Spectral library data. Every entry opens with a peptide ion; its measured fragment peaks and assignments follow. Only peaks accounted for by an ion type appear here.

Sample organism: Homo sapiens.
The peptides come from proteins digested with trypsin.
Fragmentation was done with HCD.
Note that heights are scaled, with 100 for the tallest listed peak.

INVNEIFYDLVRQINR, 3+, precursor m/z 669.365
102.056 19 E immonium
120.081 31 F immonium
175.119 23 y1
186.124 26 int. NV-CO
200.139 15 a2
201.125 8 int. DL-CO
211.108 18 b2-NH3
214.119 21 int. NV
228.135 98 b2
229.119 9 int. DL
244.094 18 int. NE
343.161 8 int. VNE
449.784 47 y7 2+
588.828 17 y9 2+
662.366 74 y10 2+
718.906 47 y11 2+
719.407 54 y11 2+ isotope
774.927 8 y12-NH3 2+
783.430 43 y12 2+
813.415 18 b7-NH3
831.933 26 y13-NH3 2+
840.448 100 y13 2+
889.986 72 y14 2+
938.492 8 y15-NH3 2+
938.986 16 y15-NH3 2+ isotope
947.009 37 y15 2+
947.509 51 y15 2+ isotope
Estimated probability: 0.99